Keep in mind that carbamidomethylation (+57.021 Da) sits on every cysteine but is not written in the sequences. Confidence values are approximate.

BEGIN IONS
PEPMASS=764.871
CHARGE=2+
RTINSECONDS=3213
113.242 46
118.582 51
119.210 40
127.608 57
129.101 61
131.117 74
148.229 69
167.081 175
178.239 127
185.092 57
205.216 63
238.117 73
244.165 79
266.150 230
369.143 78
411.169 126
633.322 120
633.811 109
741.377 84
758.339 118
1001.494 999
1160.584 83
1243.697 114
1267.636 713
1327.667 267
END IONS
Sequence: (+42.01)-MAPSVPAAEPEYPK (uncertain)
Annotation: 129.101 [y1-H2O], 167.081 [PS-H2O internal], 185.092 [PS internal], 244.165 [y2], 411.169 [b4-H2O], 633.322 [y5], 633.811 [y12-H2O++], 1001.494 [y9], 1267.636 [y12-NH3]

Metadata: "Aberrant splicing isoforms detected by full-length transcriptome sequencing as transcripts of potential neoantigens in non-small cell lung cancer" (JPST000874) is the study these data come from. Source organism: Homo sapiens. Full-length cDNA long-read sequencing of lung adenocarcinoma cell lines was used to catalogue aberrant splicing isoforms and potential neoantigens. Shotgun proteomics of 11 non-small cell lung cancer cell lines, searched against cell-line-specific isoform databases, validated translation of isoform-specific peptides. Sample conditions: material: cultured cells; health: non-small cell lung cancer; strain: VMRC-LCD; extract: tryptic peptides, SCX-StageTip fractionated. The peptides result from digestion with trypsin. Mass spectrometer: Orbitrap Fusion Lumos.